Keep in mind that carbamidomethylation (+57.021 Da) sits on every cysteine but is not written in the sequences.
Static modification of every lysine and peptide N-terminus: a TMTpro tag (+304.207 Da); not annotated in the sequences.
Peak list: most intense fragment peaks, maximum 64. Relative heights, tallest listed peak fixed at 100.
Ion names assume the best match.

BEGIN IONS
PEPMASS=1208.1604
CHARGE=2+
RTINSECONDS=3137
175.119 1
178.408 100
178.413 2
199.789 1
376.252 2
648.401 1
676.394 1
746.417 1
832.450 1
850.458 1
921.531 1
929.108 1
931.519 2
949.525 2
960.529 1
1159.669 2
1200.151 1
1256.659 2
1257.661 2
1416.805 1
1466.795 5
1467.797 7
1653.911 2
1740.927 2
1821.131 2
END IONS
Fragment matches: 175.12 (y1) | 746.42 (y7) | 1256.66 (y12) | 1466.80 (y14) | 376.25 (b1) | 676.39 (b4) | 850.46 (b6) | 949.53 (b7) | 1159.67 (b9) | 832.45 (b6-H2O) | 931.52 (b7-H2O) | 648.40 (a4) | 921.53 (a7) | 1257.66 (y12 iso1) | 1467.80 (y14 iso1)
Peptide call: ASNVSSVPLPAENVTITAGQR
Match confidence: high, 90%
Formula: C97[13C]7H176N28[15N]2O35
Intensity explained: 22%
Organism: Homo sapiens
Precursor neutral mass: 2414.306 Da
Specificity: one end was not made by the enzyme
Order not shown by the fragments: S2-V4, P8-L9, P10-V14, T15-Q20

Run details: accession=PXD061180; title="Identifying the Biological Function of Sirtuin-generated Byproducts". Source species: Homo sapiens. Experimental condition: strain: HCT116; material: cell lysate; extract: soluble fraction after 48-58 °C heat gradient; multiplexed treatments: water control, O-acetyl-ADP-ribose, ADP-ribose, nicotinamide, NAD, AMP (1 mM each). Protease for the digest: trypsin. Data were collected with HCD fragmentation on Orbitrap Fusion Lumos.